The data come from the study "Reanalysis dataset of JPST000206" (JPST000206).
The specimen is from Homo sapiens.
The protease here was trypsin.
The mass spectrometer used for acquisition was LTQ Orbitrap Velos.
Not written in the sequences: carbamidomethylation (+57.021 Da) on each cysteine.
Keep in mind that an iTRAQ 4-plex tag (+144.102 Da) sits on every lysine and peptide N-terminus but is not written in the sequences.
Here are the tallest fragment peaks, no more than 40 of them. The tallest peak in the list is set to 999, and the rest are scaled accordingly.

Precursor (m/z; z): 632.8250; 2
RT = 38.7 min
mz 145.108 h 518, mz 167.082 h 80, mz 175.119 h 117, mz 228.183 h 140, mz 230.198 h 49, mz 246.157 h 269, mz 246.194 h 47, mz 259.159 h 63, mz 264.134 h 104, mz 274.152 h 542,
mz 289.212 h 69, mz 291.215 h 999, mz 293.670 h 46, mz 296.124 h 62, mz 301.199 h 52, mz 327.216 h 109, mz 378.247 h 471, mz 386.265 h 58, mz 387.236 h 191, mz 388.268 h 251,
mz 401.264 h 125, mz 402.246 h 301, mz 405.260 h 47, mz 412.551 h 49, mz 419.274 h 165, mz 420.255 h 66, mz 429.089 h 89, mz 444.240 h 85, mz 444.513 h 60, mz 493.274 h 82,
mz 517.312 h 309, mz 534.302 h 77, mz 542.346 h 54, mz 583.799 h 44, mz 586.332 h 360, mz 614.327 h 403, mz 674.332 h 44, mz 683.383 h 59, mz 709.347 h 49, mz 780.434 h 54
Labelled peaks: {"145.108": "cleaved tag", "246.157": "a1", "274.152": "b1", "291.215": "y1", "293.670": "y4-H3PO4++", "387.236": "b2", "402.246": "y2-H2O", "420.255": "y2", "517.312": "y3", "586.332": "y4-H3PO4", "683.383": "y5-H3PO4", "780.434": "y6-H3PO4"}
Matches:
#1 ELPPS[Phospho]PEK - 99%
Modified residues: phosphorylation on S5
Formula: C48[13C]6H90N11[15N]2O19P
Monoisotopic mass: 1263.6356 Da
Error: -0.1 ppm
Species: Homo sapiens
Precursor neutral mass: 1263.635 Da
Order not shown by the fragments: P3-S5